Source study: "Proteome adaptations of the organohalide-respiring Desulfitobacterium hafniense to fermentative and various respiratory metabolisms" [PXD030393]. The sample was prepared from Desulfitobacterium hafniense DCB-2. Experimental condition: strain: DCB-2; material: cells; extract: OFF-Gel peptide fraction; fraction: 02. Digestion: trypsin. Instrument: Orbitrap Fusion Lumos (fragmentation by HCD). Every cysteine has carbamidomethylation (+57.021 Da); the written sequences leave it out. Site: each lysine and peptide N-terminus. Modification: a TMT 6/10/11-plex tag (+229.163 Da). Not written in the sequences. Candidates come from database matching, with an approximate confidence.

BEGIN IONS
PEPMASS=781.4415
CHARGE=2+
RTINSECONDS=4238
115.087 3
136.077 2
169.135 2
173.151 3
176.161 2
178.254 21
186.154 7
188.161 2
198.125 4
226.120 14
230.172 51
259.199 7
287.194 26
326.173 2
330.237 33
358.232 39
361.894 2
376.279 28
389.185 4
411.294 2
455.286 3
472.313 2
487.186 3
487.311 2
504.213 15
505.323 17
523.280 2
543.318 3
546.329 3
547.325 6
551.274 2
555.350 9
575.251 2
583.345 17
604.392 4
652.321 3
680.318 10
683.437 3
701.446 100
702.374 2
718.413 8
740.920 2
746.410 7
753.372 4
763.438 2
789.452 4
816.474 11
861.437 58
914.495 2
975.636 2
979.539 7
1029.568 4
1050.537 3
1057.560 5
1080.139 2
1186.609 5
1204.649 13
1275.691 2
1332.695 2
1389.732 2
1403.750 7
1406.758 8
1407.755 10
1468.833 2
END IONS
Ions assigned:
- y4, 701.446
- b6, 861.437
- tag ion, 230.172
- b2, 358.232
- a2, 330.237
- y1, 376.279
- b1, 287.194
- y2, 505.323
- b4, 583.345
- int PQYD, 504.213
- int PQ, 226.120
- y8, 1204.649
- y5, 816.474
- a4, 555.350
- a5, 718.413
- b5, 746.410
- a1, 259.199
- y6, 979.539
- b9, 1186.609
- b8, 1057.560
- int PQY, 389.185
- int PQ-CO, 198.125
- a8, 1029.568
- y3, 604.392
- y4-H2O, 683.437
- b3, 455.286
- y9, 1275.691
- int PVE, 326.173
- y2-H2O, 487.311
- Imm-Y, 136.077
Plausible peptides: {"GAPQYDPVEK": "very strong"}
Chemical formula: C65[13C]8H114N14[15N]2O21; Theoretical neutral mass: 1560.8554 Da; Precursor mass error: +8.4 ppm; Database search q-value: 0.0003; From protein: 4Fe-4S ferredoxin iron-sulfur binding domain protein (Dhaf_3470, B8FQ27); Measured neutral mass: 1560.868 Da; Order not shown by the fragments: none